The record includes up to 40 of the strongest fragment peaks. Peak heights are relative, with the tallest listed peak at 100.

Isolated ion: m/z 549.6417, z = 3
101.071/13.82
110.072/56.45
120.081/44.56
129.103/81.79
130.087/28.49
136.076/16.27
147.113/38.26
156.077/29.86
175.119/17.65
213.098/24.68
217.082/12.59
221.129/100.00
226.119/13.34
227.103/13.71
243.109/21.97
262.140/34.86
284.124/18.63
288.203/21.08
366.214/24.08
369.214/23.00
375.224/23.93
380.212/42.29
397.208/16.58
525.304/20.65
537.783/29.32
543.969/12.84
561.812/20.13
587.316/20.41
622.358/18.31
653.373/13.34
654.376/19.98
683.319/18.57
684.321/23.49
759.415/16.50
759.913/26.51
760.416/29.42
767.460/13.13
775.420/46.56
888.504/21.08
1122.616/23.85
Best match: KPEGLPHISDVVLDK - near certain, 99%
PTMs: none | Precursor error: -0.4 ppm | Intensity explained: 59% | Protein match: Eukaryotic translation initiation factor 4 gamma 1 (EIF4G1, Q04637) | Protein positions: 629-643 | Species: Homo sapiens
Fragment annotation: 110.072 = immonium H | 129.103 = y1-H2O | 130.087 = y1-NH3 | 147.113 = y1 | 227.103 = internal-PE | 262.140 = y2 | 284.124 = internal-PEG | 375.224 = y3 | 380.212 = b7^2+ | 397.208 = internal-PEGL | 525.304 = b5 | 537.783 = b10^2+ | 543.969 = p-NH3^3+ | 561.812 = y10^2+ | 587.316 = b11^2+ | 622.358 = b6 | 759.415 = b7 | 759.913 = y14^2+ | 760.416 = y14^2+ iso1 | 775.420 = y7 | 888.504 = y8 | 1122.616 = y10

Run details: Species: Homo sapiens. Sample conditions: material: kidney tissue; method: LC-MS/MS, Q Exactive HF. Fragmentation was carried out by HCD.